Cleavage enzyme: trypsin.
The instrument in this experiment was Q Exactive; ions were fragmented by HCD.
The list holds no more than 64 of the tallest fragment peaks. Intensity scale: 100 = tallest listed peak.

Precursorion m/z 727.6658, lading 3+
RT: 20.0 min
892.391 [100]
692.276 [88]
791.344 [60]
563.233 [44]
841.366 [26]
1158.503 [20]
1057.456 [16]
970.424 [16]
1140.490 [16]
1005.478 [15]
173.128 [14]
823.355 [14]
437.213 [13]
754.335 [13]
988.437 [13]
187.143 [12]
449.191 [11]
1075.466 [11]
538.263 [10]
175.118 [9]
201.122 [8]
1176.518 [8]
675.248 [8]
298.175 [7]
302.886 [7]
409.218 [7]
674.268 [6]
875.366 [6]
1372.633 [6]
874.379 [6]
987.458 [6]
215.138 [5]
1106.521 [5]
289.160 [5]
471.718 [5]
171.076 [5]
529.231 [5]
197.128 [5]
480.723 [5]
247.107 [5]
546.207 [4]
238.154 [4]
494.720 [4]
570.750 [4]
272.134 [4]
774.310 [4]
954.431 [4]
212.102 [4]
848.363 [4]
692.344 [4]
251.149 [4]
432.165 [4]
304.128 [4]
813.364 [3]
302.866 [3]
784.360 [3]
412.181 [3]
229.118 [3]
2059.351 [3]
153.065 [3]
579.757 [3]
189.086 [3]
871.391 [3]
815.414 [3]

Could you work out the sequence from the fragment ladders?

With a charge of 3+, the precursor at m/z 727.6658 amounts to 2179.976 Da as a neutral molecule.

y-ion series, C-terminus onward, starting at 19.018 (water plus a proton):
y1 175.118: +156.100 = R
y2 289.160: +114.042 = N
y3 449.191: +160.031 = C(+57.02)
y4 563.233: +114.042 = N
y5 692.276: +129.043 = E
y6 791.344: +99.068 = V
y7 892.391: +101.047 = T
y8 1005.478: +113.087 = L/I
y9 1106.521: +101.043 = T
From the last y ion up to MH+: 1074.46 = an unread stretch

In the b series, reading runs from the N-terminus and begins at a proton (1.007):
b 437.213: +436.206 = an unread stretch
b 538.263: +101.050 = T
b 754.335: +216.072 = possibly D + T, or E + S
b 841.366: +87.031 = S
b 988.437: +147.071 = F
b 1075.466: +87.029 = S
b 1176.518: +101.052 = T

Sequence with mass gaps: <gap 436.206>T<gap 216.072>SFSTLTVENC[Carbamidomethyl]NR. Leu and Ile weigh the same, so both are written L.

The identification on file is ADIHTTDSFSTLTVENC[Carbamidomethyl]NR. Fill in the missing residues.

436.206 Da is ADIH, whose residues add up to 436.207.
216.072 Da is TD, whose residues add up to 216.075.
Whole peptide: calculated 2179.980 Da, measured 2179.976.

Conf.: 99%
Explained peaks: 175.118 = y1 | 289.160 = y2 | 449.191 = y3 | 563.233 = y4 | 692.276 = y5 | 791.344 = y6 | 892.391 = y7 | 1005.478 = y8 | 1106.521 = y9 | 437.213 = b4 | 538.263 = b5 | 754.335 = b7 | 841.366 = b8 | 988.437 = b9 | 494.720 = b9 2+ | 1075.466 = b10 | 1176.518 = b11 | 272.134 = y2-NH3 | 432.165 = y3-NH3 | 546.207 = y4-NH3 | 674.268 = y5-H2O | 675.248 = y5-NH3 | 774.310 = y6-NH3 | 874.379 = y7-H2O | 875.366 = y7-NH3 | 987.458 = y8-H2O | 813.364 = y14-H2O 2+ | 823.355 = b8-H2O | 412.181 = b8-H2O 2+ | 970.424 = b9-H2O | 1057.456 = b10-H2O | 529.231 = b10-H2O 2+ | 1158.503 = b11-H2O | 579.757 = b11-H2O 2+ | 1372.633 = b13-H2O | 409.218 = a4 | 171.076 = internal-ST-H2O | 173.128 = internal-TV-CO | 187.143 = internal-TL-CO | 189.086 = internal-ST | 197.128 = internal-TL-H2O | 201.122 = internal-TV | 215.138 = internal-TL | 229.118 = internal-DI | 251.149 = internal-IH